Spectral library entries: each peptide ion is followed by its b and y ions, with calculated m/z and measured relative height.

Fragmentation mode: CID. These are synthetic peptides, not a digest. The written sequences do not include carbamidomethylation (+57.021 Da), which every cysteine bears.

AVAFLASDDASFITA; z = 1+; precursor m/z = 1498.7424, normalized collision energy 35
573.3395 2 [b6]; 775.3985 3 [b8]; 890.4254 7 [b9]; 926.4102 3 [y9]; 961.4625 15 [b10]
997.4473 1 [y10]; 1048.4945 15 [b11]; 1110.5314 2 [y11]; 1195.5630 35 [b12]; 1257.5997 2 [y12]
1308.6471 100 [b13]; 1328.6368 2 [y13]; 1409.6947 40 [b14]; 1427.7053 3 [y14]

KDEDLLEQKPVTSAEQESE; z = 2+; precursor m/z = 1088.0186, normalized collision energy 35
373.1718 4 [b3]; 488.1987 25 [b4]; 492.1936 6 [y4]; 550.2852 2 [b9++]; 598.8115 6 [b10++]
601.2828 13 [b5]; 602.7882 5 [y11++]; 621.2362 3 [y5]; 648.3457 2 [b11++]; 692.2733 6 [y6]
698.8696 1 [b12++]; 714.3668 42 [b6]; 731.3388 2 [y13++]; 777.9041 4 [b14++]; 779.3054 10 [y7]
842.4254 30 [b15++]; 843.4094 65 [b7]; 844.4229 27 [y15++]; 880.3530 21 [y8]; 906.4547 32 [b16++]
966.4576 3 [y17++]; 970.9760 43 [b17++]; 971.4680 100 [b8]; 979.4214 3 [y9]; 1014.4920 45 [b18++]
1023.9711 9 [y18++]; 1076.4742 53 [y10]; 1099.5630 70 [b9]; 1196.6157 4 [b10]; 1204.5692 49 [y11]
1295.6842 44 [b11]; 1332.6278 14 [y12]; 1396.7318 20 [b12]; 1461.6704 34 [y13]; 1483.7639 11 [b13]
1554.8010 17 [b14]; 1574.7544 17 [y14]; 1683.8436 21 [b15]; 1687.8385 27 [y15]; 1802.8655 4 [y16]
1811.9021 1 [b16]; 1931.9081 4 [y17]

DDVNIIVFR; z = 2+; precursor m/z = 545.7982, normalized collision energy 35
175.1190 7 [y1]; 231.0612 3 [b2]; 322.1874 33 [y2]; 330.1296 10 [b3]; 421.2558 47 [y3]
430.7713 13 [y7++]; 444.1725 17 [b4]; 534.3398 100 [y4]; 557.2566 43 [b5]; 647.4239 17 [y5]
670.3406 23 [b6]; 761.4669 40 [y6]; 769.4091 17 [b7]; 860.5353 7 [y7]; 916.4775 7 [b8]

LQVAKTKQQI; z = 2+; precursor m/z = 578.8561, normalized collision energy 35
242.1499 43 [b2]; 260.1605 4 [y2]; 341.2183 15 [b3]; 373.2320 1 [y6++]; 385.2502 3 [b7++]
388.2191 3 [y3]; 408.7505 2 [y7++]; 412.2554 9 [b4]; 449.2794 4 [b8++]; 458.2847 25 [y8++]
513.3087 100 [b9++]; 516.3140 13 [y4]; 522.3140 74 [y9++]; 540.3504 19 [b5]; 617.3617 23 [y5]
641.3981 10 [b6]; 745.4567 28 [y6]; 769.4930 12 [b7]; 816.4938 42 [y7]; 897.5516 19 [b8]
915.5622 60 [y8]

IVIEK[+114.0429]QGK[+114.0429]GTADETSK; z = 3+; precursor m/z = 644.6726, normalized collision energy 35
213.1598 6 [b2]; 326.2438 1 [b3]; 455.2864 1 [b4]; 464.2351 3 [y4]; 525.7567 2 [y9++]
554.2675 5 [y10++]; 562.8248 7 [b8++]; 579.2620 2 [y5]; 591.3355 2 [b9++]; 618.2968 3 [y11++]
697.4243 2 [b5]; 734.8914 1 [b12++]; 739.3657 9 [y12++]; 751.3469 2 [y7]; 803.8870 16 [y13++]
808.3683 13 [y8]; 825.4828 2 [b6]; 860.4290 100 [y14++]; 882.5043 1 [b7]; 909.9633 3 [y15++]

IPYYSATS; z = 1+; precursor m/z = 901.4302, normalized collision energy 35
278.1347 4 [y3]; 374.2074 18 [b3]; 528.2300 17 [y5]; 537.2708 39 [b4]; 624.3028 35 [b5]
691.2933 8 [y6]; 695.3399 100 [b6]; 788.3461 58 [y7]; 796.3876 69 [b7]

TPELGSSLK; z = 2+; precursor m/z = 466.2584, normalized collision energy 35
147.1128 3 [y1]; 199.1077 12 [b2]; 260.1969 2 [y2]; 328.1503 9 [b3]; 347.2289 4 [y3]
367.2082 1 [y7++]; 415.7346 100 [y8++]; 434.2609 6 [y4]; 441.2344 10 [b4]; 491.2824 36 [y5]
498.2558 1 [b5]; 604.3665 21 [y6]; 672.3199 1 [b7]; 733.4091 28 [y7]; 785.4039 3 [b8]
830.4618 4 [y8]

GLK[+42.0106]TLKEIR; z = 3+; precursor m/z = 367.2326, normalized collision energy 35
171.1128 6 [b2]; 273.1739 1 [y4++]; 288.2030 4 [y2]; 329.7159 1 [y5++]; 341.2183 2 [b3]
342.2262 2 [b6++]; 380.2398 5 [y6++]; 417.2456 3 [y3]; 465.2926 100 [y7++]